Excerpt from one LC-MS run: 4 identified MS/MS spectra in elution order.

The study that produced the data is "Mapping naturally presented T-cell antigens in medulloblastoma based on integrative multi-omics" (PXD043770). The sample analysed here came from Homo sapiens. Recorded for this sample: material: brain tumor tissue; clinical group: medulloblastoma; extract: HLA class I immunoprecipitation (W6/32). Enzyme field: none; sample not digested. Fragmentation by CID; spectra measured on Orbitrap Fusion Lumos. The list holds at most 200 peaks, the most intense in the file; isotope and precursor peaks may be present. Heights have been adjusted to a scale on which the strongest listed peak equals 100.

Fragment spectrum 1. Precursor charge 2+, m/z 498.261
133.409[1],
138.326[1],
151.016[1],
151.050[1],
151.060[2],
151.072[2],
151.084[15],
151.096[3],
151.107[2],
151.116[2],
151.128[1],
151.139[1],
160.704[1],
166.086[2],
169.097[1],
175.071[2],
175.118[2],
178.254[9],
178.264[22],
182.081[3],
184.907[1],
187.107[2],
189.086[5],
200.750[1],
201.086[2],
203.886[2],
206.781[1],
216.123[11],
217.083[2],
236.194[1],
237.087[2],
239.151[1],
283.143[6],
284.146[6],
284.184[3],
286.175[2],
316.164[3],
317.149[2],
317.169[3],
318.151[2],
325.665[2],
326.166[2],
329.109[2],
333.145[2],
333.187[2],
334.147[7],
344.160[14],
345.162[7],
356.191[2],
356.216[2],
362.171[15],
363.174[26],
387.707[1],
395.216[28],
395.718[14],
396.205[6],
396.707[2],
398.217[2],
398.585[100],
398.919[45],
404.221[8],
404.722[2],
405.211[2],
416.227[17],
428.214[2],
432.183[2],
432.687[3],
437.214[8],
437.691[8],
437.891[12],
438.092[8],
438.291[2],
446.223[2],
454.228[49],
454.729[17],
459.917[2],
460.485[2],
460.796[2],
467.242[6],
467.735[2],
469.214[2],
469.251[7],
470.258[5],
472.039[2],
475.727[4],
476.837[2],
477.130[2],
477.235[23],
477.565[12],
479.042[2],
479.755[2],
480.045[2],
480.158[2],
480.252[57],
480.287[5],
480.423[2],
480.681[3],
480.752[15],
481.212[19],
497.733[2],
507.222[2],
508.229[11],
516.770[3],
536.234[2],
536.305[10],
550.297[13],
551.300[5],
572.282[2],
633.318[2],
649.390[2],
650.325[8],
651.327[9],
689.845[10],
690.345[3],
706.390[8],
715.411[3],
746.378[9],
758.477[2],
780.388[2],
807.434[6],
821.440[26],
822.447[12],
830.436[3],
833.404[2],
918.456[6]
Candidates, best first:
1. TSTGVIRDF [0.90]
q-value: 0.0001
Peak annotations: y7-18^2 (395.216); y7-18^2 13C (395.718); y4 (550.297); y6 (706.390); y3 (437.214); y7^2 (404.221); y7 (807.434); b2 (189.086); y4 13C (551.300); b8 (830.436); b7 (715.411); y7^2 13C (404.722); b5-18 (428.214); b5 (446.223); y1 (166.086)

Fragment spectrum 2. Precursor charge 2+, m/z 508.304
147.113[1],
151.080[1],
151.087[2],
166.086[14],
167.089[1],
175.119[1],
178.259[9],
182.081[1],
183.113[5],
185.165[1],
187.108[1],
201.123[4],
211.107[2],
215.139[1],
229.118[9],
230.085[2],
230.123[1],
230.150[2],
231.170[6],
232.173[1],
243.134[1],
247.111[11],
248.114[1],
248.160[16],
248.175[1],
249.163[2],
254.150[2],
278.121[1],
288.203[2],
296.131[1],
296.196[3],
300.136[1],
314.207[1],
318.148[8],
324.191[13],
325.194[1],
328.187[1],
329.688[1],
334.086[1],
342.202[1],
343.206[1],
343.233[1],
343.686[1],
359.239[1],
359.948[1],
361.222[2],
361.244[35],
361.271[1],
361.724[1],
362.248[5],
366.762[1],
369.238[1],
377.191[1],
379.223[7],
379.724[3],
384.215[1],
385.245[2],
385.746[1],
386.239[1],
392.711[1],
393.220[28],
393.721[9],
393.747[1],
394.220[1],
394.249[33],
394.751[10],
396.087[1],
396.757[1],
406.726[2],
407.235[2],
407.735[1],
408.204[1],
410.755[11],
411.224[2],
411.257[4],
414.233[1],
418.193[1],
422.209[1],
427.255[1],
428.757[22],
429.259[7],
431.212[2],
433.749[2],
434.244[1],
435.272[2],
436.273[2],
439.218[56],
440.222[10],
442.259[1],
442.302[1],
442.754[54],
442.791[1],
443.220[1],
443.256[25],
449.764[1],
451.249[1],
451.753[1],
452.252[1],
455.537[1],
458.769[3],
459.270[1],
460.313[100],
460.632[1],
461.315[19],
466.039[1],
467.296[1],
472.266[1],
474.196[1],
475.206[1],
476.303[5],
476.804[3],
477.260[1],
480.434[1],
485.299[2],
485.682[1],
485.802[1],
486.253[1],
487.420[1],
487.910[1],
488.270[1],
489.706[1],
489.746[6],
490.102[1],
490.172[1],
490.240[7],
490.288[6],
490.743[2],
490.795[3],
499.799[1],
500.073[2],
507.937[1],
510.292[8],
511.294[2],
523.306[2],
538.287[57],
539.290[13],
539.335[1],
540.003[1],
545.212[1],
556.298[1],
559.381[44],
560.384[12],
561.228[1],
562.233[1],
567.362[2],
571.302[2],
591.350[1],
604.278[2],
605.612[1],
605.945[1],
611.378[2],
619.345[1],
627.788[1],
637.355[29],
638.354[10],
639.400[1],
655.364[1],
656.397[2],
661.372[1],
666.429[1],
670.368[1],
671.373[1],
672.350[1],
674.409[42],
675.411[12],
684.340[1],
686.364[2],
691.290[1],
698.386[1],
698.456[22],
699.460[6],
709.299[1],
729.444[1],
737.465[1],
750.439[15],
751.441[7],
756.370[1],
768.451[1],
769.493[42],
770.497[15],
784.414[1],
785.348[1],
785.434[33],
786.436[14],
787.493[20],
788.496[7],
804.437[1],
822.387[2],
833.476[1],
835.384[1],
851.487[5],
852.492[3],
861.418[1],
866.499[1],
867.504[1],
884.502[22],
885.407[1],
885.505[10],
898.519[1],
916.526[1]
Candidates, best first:
1. EVLDVVITK [0.99]
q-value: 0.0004
Peak annotations: y4 (460.313); b5-18 (538.287); b4-18 (439.218); y5 (559.381); y6 (674.409); y3 (361.244); y7^2 (394.249); b6-18 (637.355); y7 (787.493); y4 13C (461.315); y2 (248.160); b7-18 (750.439); b5-18 13C (539.290); b3-18 (324.191); y5 13C (560.384); y6 13C (675.411); y7^2 13C (394.751); b4-18 13C (440.222); b6-18 13C (638.354); b2 (229.118); y7 13C (788.496); b7-18 13C (751.441); b8-18 (851.487); y3 13C (362.248); a2 (201.123); b8-18 13C (852.492); b2-18 (211.107); y7-18^2 (385.245); y2 13C (249.163); y8-17^2 (435.272); y2-18 (230.150); y6-18 (656.397); b3-18 13C (325.194); b3 (342.202); b6 (655.364); internal VLD (328.187); y4-18 (442.302); b2 13C (230.123); y3-18 (343.233); b7 (768.451); b3 13C (343.206); internal IT (215.139); b5 (556.298); a3 (314.207); internal VLDV (427.255); y7-18^2 13C (385.746); y1 (147.113)
Another precursor seems to contribute: VM[Oxidation]APRTVLL/2 at m/z 508.30, with b2 (247.111); b3 (318.148); b5 (571.302); b6 (672.350); y6 (698.456); y7 (769.493); b8 (884.502); y8 (916.526)

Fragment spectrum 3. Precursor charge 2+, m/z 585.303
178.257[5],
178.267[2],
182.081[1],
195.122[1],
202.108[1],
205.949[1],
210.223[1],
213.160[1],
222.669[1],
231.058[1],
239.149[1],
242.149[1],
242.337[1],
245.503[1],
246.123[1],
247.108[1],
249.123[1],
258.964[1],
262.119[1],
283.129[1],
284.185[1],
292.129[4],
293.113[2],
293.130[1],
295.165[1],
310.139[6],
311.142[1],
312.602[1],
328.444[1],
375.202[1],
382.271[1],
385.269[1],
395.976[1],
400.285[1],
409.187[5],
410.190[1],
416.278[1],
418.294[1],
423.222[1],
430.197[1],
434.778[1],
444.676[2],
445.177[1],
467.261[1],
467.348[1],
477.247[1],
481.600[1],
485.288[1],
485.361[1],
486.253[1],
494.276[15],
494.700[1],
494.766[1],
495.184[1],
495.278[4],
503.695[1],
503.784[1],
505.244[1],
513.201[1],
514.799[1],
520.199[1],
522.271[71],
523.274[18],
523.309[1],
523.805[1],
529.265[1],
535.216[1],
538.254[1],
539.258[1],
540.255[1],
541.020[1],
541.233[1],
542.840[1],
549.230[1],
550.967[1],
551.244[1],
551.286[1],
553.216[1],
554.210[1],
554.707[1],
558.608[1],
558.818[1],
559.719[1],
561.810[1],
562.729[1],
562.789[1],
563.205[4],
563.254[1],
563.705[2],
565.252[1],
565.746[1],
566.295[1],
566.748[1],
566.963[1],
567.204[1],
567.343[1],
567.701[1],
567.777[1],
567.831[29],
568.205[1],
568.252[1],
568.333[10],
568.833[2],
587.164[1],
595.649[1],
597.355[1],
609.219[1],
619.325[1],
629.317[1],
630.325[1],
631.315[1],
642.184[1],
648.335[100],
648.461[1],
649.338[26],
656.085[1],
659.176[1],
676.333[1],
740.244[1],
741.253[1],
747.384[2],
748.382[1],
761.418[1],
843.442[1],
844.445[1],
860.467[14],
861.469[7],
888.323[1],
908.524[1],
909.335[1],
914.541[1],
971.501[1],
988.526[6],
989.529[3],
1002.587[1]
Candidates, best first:
1. FFNIPQIQY [0.99]
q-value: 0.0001
Peak annotations: y5 (648.335); b4 (522.271); y5 13C (649.338); b4 13C (523.274); a4 (494.276); b7 (860.467); b7 13C (861.469); b8 (988.526); y2 (310.139); b3 (409.187); y2-18 (292.129); b8 13C (989.529); y2-17 (293.113); b6 (747.384); y3 (423.222); internal PQIQ (467.261); b3 13C (410.190); b7-17 (843.442); internal FNI (375.202); y2 13C (311.142); y1 (182.081); y6 (761.418); b8-17 (971.501); y2-18 13C (293.130); b4-17 (505.244); y4 (551.286); b6 13C (748.382); b7-17 13C (844.445); b5 (619.325); internal QI (242.149); internal FN (262.119)

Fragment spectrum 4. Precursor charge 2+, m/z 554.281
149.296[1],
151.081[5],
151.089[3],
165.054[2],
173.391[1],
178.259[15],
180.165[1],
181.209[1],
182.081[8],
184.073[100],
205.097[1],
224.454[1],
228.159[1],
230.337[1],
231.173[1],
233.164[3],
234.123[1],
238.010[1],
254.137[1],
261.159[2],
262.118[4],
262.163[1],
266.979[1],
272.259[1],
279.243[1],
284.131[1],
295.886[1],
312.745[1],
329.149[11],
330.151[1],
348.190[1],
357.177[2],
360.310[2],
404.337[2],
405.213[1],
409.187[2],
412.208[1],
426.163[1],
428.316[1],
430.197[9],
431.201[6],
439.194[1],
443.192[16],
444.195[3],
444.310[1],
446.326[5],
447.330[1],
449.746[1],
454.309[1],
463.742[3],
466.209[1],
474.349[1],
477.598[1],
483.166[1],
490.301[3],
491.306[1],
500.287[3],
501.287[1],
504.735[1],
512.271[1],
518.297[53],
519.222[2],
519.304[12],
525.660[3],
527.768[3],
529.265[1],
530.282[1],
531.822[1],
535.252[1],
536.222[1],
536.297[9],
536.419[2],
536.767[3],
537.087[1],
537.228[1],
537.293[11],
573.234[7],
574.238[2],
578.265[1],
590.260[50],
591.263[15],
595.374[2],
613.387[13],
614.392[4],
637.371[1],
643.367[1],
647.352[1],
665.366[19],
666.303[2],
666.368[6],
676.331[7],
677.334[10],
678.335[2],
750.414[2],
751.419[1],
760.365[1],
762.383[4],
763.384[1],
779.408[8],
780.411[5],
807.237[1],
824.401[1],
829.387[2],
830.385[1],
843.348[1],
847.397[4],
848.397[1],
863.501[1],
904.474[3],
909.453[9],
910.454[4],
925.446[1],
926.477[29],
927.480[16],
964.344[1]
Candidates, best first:
1. FISGLFNFY [0.99]
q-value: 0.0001
Peak annotations: b5 (518.297); y4 (590.260); b8 (926.477); b6 (665.366); b8 13C (927.480); y3 (443.192); y4 13C (591.263); b5 13C (519.304); y2 (329.149); b8-17 (909.453); y1 (182.081); b7 (779.408); y4-17 (573.234); b6 13C (666.368); b7 13C (780.411); b8-17 13C (910.454); b7-17 (762.383); internal FN (262.118); y7 (847.397); a5 (490.301); y3 13C (444.195); b5-18 (500.287); a2 (233.164); y7-18 (829.387); y4-17 13C (574.238); b2 (261.159); internal FNF (409.187); y6 (760.365); internal FN-28 (234.123); b4 (405.213); b6-18 (647.352); y7-18 13C (830.385); b3 (348.190); y3-17 (426.163); b7-17 13C (763.384); a6 (637.371); y7 13C (848.397); a5 13C (491.306); y2 13C (330.151); b5-18 13C (501.287); b2 13C (262.163)